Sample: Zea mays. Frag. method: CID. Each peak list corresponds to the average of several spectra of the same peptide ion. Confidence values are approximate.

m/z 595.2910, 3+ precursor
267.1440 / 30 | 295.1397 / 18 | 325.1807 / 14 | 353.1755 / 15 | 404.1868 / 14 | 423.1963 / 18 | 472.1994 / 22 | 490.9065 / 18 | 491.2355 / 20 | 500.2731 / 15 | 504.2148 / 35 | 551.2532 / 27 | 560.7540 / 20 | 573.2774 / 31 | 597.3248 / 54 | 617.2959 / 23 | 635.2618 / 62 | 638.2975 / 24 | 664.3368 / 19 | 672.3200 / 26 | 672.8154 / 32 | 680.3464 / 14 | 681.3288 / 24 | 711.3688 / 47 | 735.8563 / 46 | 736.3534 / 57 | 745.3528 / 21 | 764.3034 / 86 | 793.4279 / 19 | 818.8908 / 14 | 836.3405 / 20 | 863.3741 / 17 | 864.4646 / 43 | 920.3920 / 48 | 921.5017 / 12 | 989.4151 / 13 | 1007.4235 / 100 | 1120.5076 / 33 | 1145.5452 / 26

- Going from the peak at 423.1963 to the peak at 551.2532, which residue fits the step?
  Taking the difference yields 128.0569, in agreement with glutamine (Q), residue mass 128.0586.

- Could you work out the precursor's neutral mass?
  The calculation (m/z − 1.00728) × 3 returns 1782.851 Da.

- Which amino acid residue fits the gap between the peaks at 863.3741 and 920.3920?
  Subtraction gives 57.0179, which matches the residue mass of glycine (G) (57.0215).

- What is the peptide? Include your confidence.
  #1 FFQQIISGVEYC[+57.0215]HR (99%)

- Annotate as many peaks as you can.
  267.1440 a2
295.1397 b2
404.1868 internal FQQ
423.1963 b3
472.1994 y3
504.2148 y8²⁺
551.2532 b4
560.7540 y9²⁺
617.2959 y10²⁺
635.2618 y4
664.3368 b5
672.3200 y11-H2O²⁺
672.8154 y11-NH3²⁺
681.3288 y11²⁺
736.3534 y12-H2O²⁺
745.3528 y12²⁺
764.3034 y5
818.8908 y13²⁺
863.3741 y6
920.3920 y7
989.4151 y8-H2O
1007.4235 y8
1120.5076 y9